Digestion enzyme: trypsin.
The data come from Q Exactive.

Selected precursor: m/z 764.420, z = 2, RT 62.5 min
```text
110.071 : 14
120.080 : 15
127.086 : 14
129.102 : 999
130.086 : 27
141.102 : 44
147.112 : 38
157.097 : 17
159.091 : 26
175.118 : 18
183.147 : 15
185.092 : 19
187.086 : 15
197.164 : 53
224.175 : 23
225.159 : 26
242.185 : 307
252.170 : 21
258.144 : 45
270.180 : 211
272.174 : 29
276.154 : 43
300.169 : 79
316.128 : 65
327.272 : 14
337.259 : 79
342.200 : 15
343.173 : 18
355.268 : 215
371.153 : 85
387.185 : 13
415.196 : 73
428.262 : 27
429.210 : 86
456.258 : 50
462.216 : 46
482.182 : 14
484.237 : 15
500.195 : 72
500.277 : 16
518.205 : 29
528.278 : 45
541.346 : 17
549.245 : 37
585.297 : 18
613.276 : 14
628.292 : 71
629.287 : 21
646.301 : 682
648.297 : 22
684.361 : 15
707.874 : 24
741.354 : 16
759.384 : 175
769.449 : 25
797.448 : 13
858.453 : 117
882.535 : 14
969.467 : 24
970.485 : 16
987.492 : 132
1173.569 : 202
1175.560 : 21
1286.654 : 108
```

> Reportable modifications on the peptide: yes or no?
None.

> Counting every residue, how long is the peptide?
Length: 13 residues.

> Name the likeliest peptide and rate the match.
* IKIWEVLPSGEEK: 0.99

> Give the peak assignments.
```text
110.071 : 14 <?>
120.080 : 15 <?>
127.086 : 14 <?>
129.102 : 999 <y1-H2O>
130.086 : 27 <y1-NH3>
141.102 : 44 <?>
147.112 : 38 <y1>
157.097 : 17 <internal-PS-CO>
159.091 : 26 <Imm-W>
175.118 : 18 <?>
183.147 : 15 <?>
185.092 : 19 <internal-PS>
187.086 : 15 <?>
197.164 : 53 <?>
224.175 : 23 <b2-H2O>
225.159 : 26 <b2-NH3>
242.185 : 307 <b2>
252.170 : 21 <?>
258.144 : 45 <y2-H2O>
270.180 : 211 <?>
272.174 : 29 <internal-IW-CO>
276.154 : 43 <y2>
300.169 : 79 <internal-IW>
316.128 : 65 <internal-WE>
327.272 : 14 <a3>
337.259 : 79 <b3-H2O>
342.200 : 15 <internal-EVL>
343.173 : 18 <?>
355.268 : 215 <b3>
371.153 : 85 <internal-PSGE>
387.185 : 13 <y3-H2O>
415.196 : 73 <internal-WEV>
428.262 : 27 <internal-KIW>
429.210 : 86 <internal-IWE>
456.258 : 50 <?>
462.216 : 46 <y4>
482.182 : 14 <?>
484.237 : 15 <?>
500.195 : 72 <internal-PSGEE>
500.277 : 16 <?>
518.205 : 29 <?>
528.278 : 45 <internal-IWEV>
541.346 : 17 <b4>
549.245 : 37 <y5>
585.297 : 18 <?>
613.276 : 14 <?>
628.292 : 71 <y6-H2O>
629.287 : 21 <?>
646.301 : 682 <y6>
648.297 : 22 <?>
684.361 : 15 <?>
707.874 : 24 <y12++>
741.354 : 16 <?>
759.384 : 175 <y7>
769.449 : 25 <b6>
797.448 : 13 <?>
858.453 : 117 <y8>
882.535 : 14 <b7>
969.467 : 24 <?>
970.485 : 16 <?>
987.492 : 132 <y9>
1173.569 : 202 <y10>
1175.560 : 21 <?>
1286.654 : 108 <y11>
```

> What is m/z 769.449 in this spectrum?
That peak, m/z 769.449, is b6: the first 6 residues (IKIWEV), charge 1+.

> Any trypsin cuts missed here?
missed=1; after K2.